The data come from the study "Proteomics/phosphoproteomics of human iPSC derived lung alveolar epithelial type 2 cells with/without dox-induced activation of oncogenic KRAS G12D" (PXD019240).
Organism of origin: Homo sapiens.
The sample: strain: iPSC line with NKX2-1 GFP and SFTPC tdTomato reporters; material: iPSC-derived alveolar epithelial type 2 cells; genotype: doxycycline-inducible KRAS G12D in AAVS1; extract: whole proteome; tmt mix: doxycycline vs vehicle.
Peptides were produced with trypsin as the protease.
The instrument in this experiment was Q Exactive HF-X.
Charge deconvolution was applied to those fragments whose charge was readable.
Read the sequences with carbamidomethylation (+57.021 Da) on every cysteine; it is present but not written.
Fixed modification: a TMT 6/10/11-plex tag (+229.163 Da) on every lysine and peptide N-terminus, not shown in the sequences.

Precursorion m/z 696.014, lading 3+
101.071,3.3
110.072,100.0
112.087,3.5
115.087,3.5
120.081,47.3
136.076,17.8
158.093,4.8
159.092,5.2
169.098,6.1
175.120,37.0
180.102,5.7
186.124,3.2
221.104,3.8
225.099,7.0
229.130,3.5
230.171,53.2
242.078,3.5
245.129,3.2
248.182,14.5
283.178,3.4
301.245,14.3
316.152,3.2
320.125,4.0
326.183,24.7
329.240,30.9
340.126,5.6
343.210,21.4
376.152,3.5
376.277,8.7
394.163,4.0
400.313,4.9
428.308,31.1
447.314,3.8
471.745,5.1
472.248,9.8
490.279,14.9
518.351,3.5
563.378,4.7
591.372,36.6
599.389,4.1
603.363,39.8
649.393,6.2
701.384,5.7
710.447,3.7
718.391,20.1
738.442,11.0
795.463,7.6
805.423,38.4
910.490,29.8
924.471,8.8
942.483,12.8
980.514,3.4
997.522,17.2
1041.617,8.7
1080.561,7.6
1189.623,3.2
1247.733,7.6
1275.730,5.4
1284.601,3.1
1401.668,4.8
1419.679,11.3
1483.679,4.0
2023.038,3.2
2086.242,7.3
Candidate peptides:
1. VVYFGDSM(ox)HSDIFPAR (confidence 0.99)
Mods: oxidation on M8; Formula: C92[13C]4H141N22[15N]O27S; Calculated mass: 2085.0193 Da; Bonds covered: 14 of 15; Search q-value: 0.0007; Source protein: 5'-nucleotidase domain-containing protein 1 (NT5DC1, Q5TFE4); Residues: 308-323; Species: Homo sapiens; Measured neutral mass: 2085.020 Da; Order not shown by the fragments: P14-A15
Identified fragments:
101.071,3.3 (?)
110.072,100.0 (imm. H)
112.087,3.5 (imm. R-NH3)
115.087,3.5 (?)
120.081,47.3 (imm. F)
136.076,17.8 (imm. Y)
158.093,4.8 (y(1)-NH3+)
159.092,5.2 (?)
169.098,6.1 (internal PA)
175.120,37.0 (y(1)+)
180.102,5.7 (?)
186.124,3.2 (?)
221.104,3.8 (?)
225.099,7.0 (internal HS)
229.130,3.5 (y(2)-NH3+)
230.171,53.2 (intact tag)
242.078,3.5 (?)
245.129,3.2 (internal FP)
248.182,14.5 (?)
283.178,3.4 (?)
301.245,14.3 (a(1)+)
316.152,3.2 (internal SDI)
320.125,4.0 (internal FGD)
326.183,24.7 (y(3)-NH3+)
329.240,30.9 (b(1)+)
340.126,5.6 (internal HSD)
343.210,21.4 (y(3)+)
376.152,3.5 (?)
376.277,8.7 (?)
394.163,4.0 (?)
400.313,4.9 (a(2)+)
428.308,31.1 (b(2)+)
447.314,3.8 (?)
471.745,5.1 (y(8)++)
472.248,9.8 (?)
490.279,14.9 (y(4)+)
518.351,3.5 (?)
563.378,4.7 (a(3)+)
591.372,36.6 (b(3)+)
599.389,4.1 (?)
603.363,39.8 (y(5)+)
649.393,6.2 (?)
701.384,5.7 (?)
710.447,3.7 (a(4)+)
718.391,20.1 (y(6)+)
738.442,11.0 (b(4)+)
795.463,7.6 (b(5)+)
805.423,38.4 (y(7)+)
910.490,29.8 (b(6)+)
924.471,8.8 (y(8)-H2O+)
942.483,12.8 (y(8)+)
980.514,3.4 (?)
997.522,17.2 (b(7)+)
1041.617,8.7 (?)
1080.561,7.6 (b(8)-CH4SO+)
1189.623,3.2 (?)
1247.733,7.6 (?)
1275.730,5.4 (?)
1284.601,3.1 (y(12)-CH4SO+)
1401.668,4.8 (?)
1419.679,11.3 (b(11)-CH4SO+)
1483.679,4.0 (b(11)+)
2023.038,3.2 (?)
2086.242,7.3 (?)